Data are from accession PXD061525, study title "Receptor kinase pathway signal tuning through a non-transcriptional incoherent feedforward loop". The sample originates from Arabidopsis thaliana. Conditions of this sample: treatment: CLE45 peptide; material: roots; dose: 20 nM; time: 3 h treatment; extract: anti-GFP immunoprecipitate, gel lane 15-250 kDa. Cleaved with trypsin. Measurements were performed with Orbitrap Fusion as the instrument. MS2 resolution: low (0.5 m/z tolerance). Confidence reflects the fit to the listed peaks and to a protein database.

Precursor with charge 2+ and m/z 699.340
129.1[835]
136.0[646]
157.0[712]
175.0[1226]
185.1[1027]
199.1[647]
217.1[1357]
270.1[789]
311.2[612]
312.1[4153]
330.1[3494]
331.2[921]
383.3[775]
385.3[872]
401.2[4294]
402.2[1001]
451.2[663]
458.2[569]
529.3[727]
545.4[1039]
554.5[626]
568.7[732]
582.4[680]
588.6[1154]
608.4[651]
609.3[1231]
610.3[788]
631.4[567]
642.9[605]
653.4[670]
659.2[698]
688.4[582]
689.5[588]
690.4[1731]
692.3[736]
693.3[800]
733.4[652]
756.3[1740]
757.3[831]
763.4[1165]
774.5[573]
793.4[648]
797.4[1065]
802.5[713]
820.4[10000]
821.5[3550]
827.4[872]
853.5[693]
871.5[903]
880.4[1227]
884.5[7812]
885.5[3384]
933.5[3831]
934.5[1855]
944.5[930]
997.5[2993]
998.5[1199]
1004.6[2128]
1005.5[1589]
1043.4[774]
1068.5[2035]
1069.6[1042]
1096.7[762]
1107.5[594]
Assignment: DTIAIGAFSAM(+15.99)ER (0.99)
Mods: oxidation on M11
Elemental formula: C59H96N16O21S
Theoretical neutral mass: 1396.6657 Da
Bonds covered: 9 of 12
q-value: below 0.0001
Observed mass: 1396.665 Da
Explained peaks: [(175.0, "y1"), (451.2, "y3"), (609.3, "y5"), (756.3, "y6"), (827.4, "y7"), (884.5, "y8"), (997.5, "y9"), (1068.5, "y10"), (217.1, "b2"), (330.1, "b3"), (401.2, "b4"), (157.0, "y1-H2O"), (199.1, "b2-H2O"), (312.1, "b3-H2O"), (383.3, "b4-H2O"), (690.4, "precursor-H2O^2"), (402.2, "b4+i"), (757.3, "y6+i"), (885.5, "y8+i"), (998.5, "y9+i"), (1069.6, "y10+i")]